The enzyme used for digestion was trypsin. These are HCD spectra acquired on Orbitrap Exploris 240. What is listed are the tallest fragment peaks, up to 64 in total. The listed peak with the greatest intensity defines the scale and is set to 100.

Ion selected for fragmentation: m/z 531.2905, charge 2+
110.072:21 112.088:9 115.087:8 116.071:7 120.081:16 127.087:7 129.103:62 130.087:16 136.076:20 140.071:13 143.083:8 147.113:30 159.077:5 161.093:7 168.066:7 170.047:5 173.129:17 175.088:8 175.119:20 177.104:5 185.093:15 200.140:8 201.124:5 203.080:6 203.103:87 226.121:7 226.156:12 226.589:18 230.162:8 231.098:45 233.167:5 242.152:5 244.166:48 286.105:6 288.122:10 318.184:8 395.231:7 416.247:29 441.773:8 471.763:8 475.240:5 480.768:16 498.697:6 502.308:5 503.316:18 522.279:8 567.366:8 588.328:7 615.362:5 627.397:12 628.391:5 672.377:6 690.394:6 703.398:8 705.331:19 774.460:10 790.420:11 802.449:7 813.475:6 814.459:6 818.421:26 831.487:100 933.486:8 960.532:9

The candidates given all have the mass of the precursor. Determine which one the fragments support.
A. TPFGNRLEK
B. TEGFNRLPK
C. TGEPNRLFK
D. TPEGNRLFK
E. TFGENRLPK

B: TEGFNRLPK. Matching b and y ions: 3 for A, 12 for B, 6 for C, 3 for D and 7 for E.

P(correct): 99%
Peak assignments: Imm-R-NH3 at 112.088, Imm-F at 120.081, y1-H2O at 129.103, y1-NH3 at 130.087, y1 at 147.113, a2 at 203.103, y2-H2O at 226.156, b2 at 231.098, y2 at 244.166, b3 at 288.122, y7 2+ at 416.247, y8-H2O 2+ at 471.763, internal GFNR at 475.240, y8 2+ at 480.768, y5 at 627.397, b6 at 705.331, y6 at 774.460, a7 at 790.420, y7-NH3 at 814.459, b7 at 818.421, y7 at 831.487, y8 at 960.532